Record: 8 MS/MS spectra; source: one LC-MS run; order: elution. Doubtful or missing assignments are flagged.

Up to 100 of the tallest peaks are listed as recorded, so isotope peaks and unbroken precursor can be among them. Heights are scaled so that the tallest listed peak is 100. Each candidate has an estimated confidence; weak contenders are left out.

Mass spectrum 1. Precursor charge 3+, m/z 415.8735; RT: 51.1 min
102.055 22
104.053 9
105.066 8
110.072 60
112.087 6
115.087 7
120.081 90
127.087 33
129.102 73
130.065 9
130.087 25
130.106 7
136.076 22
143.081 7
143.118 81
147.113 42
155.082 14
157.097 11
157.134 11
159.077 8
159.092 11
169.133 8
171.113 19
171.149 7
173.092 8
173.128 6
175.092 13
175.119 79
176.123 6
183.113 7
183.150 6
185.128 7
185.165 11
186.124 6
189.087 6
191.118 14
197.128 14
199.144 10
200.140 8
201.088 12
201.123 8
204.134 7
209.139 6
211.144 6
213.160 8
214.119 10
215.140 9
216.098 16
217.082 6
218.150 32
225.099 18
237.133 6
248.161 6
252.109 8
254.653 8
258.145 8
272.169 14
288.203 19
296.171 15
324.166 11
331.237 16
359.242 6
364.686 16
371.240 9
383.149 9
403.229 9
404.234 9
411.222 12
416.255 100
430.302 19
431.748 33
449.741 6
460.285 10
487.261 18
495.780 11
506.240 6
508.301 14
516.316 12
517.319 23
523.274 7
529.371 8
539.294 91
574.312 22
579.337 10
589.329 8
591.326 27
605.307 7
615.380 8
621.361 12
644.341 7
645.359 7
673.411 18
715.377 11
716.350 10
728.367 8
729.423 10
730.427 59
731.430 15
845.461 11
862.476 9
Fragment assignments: imm M = 104.053 | imm H = 110.072 | imm R-17 = 112.087 | imm W = 159.092 | y1 = 175.119 | y1+i = 176.123 | y3(2+) = 186.124 | b2 = 252.109 | y4(2+) = 254.653 | y2 = 272.169 | y3 = 371.240 | b3 = 383.149 | y4 = 508.301 | y5 = 579.337 | y7 = 862.476
First choice: HNMPWAHVPR as its M+1 isotope
Estimated confidence: 55%
Alternative assignments: something unlisted - 45%
Observed mass: 1244.599 Da (M+1 peak)

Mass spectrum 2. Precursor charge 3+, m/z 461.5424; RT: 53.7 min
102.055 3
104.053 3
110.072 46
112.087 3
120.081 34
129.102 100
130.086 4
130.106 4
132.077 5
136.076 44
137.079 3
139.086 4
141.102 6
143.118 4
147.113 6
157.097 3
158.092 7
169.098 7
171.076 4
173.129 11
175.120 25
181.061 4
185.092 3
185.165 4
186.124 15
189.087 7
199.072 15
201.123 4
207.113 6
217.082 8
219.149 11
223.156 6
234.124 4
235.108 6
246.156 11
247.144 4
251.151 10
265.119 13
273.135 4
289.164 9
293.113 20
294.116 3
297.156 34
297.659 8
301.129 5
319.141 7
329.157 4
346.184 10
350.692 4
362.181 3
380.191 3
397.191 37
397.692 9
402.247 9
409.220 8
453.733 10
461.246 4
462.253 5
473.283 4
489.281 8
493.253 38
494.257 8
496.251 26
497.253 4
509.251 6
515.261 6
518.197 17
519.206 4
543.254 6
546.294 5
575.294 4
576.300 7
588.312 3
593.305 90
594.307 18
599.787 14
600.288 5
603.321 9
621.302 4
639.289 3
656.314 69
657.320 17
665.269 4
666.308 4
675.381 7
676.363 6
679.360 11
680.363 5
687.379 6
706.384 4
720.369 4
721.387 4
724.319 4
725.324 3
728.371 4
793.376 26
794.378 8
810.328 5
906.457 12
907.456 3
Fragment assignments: imm M = 104.053 | imm R-17 = 112.087 | imm F = 120.081 | y1-17 = 158.092 | y1 = 175.120 | y2 = 289.164 | y3 = 402.247 | y4 = 489.281 | b4 = 518.197 | y5 = 546.294 | y6 = 603.321 | b5 = 665.269
First choice: MRDDFDGGSLNR
Estimated confidence: 90%
Matched intensity: 12% | From protein: GH16 domain-containing protein (DPMN_101524, A0A9D4LL99) | Observed mass: 1381.605 Da

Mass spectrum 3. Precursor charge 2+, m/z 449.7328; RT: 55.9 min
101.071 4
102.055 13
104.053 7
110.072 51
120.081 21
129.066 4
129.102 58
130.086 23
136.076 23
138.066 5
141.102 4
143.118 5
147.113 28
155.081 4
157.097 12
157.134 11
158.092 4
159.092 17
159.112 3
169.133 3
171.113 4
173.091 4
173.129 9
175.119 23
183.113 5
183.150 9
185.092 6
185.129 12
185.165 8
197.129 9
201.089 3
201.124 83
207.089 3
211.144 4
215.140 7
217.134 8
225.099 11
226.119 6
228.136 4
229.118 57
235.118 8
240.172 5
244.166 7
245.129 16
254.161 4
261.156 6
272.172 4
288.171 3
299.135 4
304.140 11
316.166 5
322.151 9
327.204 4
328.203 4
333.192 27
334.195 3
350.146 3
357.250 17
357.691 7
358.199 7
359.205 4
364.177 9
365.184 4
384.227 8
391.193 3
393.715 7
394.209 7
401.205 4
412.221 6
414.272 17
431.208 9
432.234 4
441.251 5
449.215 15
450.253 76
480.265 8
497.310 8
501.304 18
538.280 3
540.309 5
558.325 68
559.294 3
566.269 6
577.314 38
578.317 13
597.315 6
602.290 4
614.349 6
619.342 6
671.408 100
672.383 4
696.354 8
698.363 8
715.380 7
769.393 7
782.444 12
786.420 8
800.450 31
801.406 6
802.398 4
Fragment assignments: imm H = 110.072 | imm F = 120.081 | y1-18 = 129.102 | y1-17 = 130.086 | y1 = 147.113 | a2 = 157.097 | imm W = 159.092 | b2 = 185.092 | b3-18 = 304.140 | y2-17 = 316.166 | b3 = 322.151 | y2 = 333.192 | y2+i = 334.195 | y5(2+) = 357.691 | y6(2+) = 401.205 | internal PFW = 431.208 | y3 = 480.265 | a5 = 538.280 | b5 = 566.269 | y4 = 577.314 | y4+i = 578.317 | y6 = 801.406
First choice: PSHPFWK
Estimated confidence: 99%
Matched intensity: 28% | Observed mass: 897.451 Da

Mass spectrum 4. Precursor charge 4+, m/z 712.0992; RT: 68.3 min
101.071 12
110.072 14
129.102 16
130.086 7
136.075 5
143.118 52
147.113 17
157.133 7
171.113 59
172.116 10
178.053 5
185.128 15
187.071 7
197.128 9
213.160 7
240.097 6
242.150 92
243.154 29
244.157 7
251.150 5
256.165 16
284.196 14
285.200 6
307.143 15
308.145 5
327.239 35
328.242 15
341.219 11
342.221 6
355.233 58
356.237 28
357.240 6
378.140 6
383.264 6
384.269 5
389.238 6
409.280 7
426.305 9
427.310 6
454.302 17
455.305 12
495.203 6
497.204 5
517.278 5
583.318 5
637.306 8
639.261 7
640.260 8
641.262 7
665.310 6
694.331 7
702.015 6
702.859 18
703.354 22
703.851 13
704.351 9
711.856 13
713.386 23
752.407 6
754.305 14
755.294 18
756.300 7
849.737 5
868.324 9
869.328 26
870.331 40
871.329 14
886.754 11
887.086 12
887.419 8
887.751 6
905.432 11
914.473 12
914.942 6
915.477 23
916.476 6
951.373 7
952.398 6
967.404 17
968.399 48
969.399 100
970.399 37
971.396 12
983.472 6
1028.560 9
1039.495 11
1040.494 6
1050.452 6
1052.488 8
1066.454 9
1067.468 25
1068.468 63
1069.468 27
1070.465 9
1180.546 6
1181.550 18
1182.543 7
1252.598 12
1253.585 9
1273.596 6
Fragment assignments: imm Q = 101.071 | imm H = 110.072 | y1-18 = 129.102 | y1-17 = 130.086 | a2 = 143.118 | y1 = 147.113 | b2 = 171.113 | b2+i = 172.116 | y3 = 389.238 | y11(2+) = 637.306 | y12(2+) = 694.331 | y22(3+) = 849.737 | y16(2+) = 914.942 | y17(2+) = 983.472 | y9 = 1039.495 | y9+i = 1040.494 | y11 = 1273.596
First choice: GLQESDLHHVDVKNPHSFETADLEK
Estimated confidence: 99%
Matched intensity: 16% | From protein: EF-hand domain-containing protein (DPMN_012851, A0A9D4N384) | Observed mass: 2844.368 Da

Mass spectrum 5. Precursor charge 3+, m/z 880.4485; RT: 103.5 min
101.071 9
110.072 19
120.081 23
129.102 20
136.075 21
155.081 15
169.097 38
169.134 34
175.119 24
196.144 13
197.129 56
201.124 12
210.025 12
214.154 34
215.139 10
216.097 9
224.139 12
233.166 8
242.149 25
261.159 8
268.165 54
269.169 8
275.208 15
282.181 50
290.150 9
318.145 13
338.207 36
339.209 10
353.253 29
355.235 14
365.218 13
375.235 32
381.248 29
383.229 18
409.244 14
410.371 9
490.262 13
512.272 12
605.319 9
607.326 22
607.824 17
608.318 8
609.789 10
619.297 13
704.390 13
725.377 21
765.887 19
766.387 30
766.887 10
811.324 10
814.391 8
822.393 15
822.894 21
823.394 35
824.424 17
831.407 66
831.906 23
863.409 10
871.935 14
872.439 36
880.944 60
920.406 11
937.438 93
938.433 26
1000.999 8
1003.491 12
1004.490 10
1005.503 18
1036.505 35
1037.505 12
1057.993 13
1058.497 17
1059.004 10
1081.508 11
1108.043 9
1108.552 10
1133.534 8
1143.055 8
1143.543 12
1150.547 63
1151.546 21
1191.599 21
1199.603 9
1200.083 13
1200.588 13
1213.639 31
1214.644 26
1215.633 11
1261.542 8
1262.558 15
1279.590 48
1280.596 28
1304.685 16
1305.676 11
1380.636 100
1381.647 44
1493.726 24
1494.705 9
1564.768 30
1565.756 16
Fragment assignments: no ion series assigned
First choice: unidentified
Observed mass: 2638.324 Da

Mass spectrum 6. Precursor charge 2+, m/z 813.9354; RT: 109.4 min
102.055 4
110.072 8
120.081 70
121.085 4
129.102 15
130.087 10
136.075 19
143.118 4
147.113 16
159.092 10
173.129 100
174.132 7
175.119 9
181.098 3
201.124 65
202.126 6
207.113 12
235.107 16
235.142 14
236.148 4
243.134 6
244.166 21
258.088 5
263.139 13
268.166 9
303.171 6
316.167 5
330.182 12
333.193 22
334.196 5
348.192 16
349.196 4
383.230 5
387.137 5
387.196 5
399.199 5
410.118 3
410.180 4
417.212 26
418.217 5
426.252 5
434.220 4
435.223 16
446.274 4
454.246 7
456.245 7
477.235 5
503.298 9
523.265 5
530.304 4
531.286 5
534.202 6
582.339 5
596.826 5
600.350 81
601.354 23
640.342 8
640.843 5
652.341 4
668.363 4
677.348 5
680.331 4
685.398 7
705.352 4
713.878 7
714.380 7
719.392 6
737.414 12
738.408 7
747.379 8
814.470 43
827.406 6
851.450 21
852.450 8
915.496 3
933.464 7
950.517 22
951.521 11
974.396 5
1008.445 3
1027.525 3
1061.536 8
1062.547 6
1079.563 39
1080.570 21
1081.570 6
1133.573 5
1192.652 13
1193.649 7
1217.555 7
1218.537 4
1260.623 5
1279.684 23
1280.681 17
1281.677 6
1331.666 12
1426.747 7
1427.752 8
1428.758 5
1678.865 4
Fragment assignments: no ion series assigned
First choice: unidentified
Observed mass: 1625.856 Da

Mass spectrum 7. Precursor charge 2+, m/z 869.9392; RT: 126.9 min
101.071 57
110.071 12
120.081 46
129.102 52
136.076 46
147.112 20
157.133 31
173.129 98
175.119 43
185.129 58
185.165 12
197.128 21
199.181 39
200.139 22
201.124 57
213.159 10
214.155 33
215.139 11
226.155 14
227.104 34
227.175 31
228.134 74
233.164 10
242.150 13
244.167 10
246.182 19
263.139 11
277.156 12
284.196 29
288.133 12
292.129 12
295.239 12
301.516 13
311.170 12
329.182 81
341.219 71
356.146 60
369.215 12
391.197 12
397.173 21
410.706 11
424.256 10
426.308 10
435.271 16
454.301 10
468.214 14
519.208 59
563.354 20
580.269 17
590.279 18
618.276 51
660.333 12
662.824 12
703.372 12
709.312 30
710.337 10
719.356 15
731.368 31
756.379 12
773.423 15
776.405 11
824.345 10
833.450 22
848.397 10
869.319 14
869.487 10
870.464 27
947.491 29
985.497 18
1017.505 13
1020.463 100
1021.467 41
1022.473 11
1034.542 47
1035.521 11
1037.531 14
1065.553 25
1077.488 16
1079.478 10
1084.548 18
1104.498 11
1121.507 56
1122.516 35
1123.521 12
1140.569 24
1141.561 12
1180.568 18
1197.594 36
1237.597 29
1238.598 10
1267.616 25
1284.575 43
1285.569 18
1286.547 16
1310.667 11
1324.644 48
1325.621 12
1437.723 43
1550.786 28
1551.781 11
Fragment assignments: imm F = 120.081 | imm Y = 136.076 | y1 = 175.119 | a2 = 199.181 | b2 = 227.175 | b3 = 341.219 | internal NLY = 391.197 | a4 = 426.308 | b4 = 454.301 | y4 = 580.269 | y5 = 709.312 | y6 = 824.345 | y8 = 1020.463 | y8+i = 1021.467 | y8+2i = 1022.473 | y9-17 = 1104.498 | y9 = 1121.507 | y9+i = 1122.516 | y9+2i = 1123.521 | y10 = 1284.575 | y10+i = 1285.569
First choice: ILNLYTPVDEFEER as its M+1 isotope
Estimated confidence: 99%
Matched intensity: 27% | From protein: Dilute domain-containing protein (DPMN_039133, A0A9D4MFG9) | Observed mass: 1737.864 Da (M+1 peak)

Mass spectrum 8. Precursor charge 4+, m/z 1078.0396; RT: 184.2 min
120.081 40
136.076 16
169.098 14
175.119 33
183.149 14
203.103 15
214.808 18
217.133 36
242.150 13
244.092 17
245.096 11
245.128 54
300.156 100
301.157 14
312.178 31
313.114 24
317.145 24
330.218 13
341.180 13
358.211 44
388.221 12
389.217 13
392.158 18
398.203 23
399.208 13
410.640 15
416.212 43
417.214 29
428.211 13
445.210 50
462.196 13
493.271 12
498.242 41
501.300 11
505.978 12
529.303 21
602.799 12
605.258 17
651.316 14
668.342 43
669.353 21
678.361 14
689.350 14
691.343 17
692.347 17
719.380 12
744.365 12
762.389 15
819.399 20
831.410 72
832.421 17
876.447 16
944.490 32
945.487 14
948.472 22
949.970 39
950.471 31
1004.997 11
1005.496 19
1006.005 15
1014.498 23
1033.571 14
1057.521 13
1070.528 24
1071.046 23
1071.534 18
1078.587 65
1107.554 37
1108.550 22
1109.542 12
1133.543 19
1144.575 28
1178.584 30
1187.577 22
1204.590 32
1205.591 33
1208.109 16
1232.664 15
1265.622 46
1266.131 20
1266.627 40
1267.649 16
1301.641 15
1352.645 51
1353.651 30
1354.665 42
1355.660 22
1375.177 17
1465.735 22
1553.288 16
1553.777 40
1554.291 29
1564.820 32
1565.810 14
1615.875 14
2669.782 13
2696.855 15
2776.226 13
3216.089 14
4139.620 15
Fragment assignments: imm F = 120.081 | imm Y = 136.076 | y1 = 175.119 | internal LGE = 300.156 | internal LGE+i = 301.157 | y2 = 312.178 | internal QFL = 389.217 | y7(2+) = 416.212 | b5-18 = 428.211 | internal FADQ = 462.196 | y4 = 498.242 | y6-17 = 651.316 | y6 = 668.342 | y7 = 831.410 | y16(2+) = 876.447 | y8 = 944.490 | y8+i = 945.487 | y17(2+) = 949.970 | y17(2+)+i = 950.471 | y18-18(2+) = 1005.496 | y18-18(2+)+i = 1006.005 | y18(2+) = 1014.498 | y19(2+) = 1071.046 | y9 = 1107.554 | y9+i = 1108.550 | y20(2+) = 1144.575 | y10 = 1178.584 | y11 = 1265.622 | y11+i = 1266.627 | y23(2+) = 1301.641 | y12 = 1352.645 | y12+i = 1353.651 | y12+2i = 1354.665 | y12+3i = 1355.660 | y24(2+) = 1375.177 | y13 = 1465.735
First choice: STGTVIFSNANSAPLVFADQFLQ[Deamidated]FGTQLSSAYLYGLGEHR as its M+1 isotope
Estimated confidence: 80%
Alternative assignments: something unlisted - 20%
Observed mass: 4308.129 Da (M+1 peak)

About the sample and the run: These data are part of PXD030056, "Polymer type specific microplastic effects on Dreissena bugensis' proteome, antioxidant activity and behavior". The specimen is from Dreissena rostriformis bugensis. Sample conditions: material: digestive gland. Proteins were subjected to digestion with trypsin. Tandem mass spectra were obtained on Q Exactive HF-X.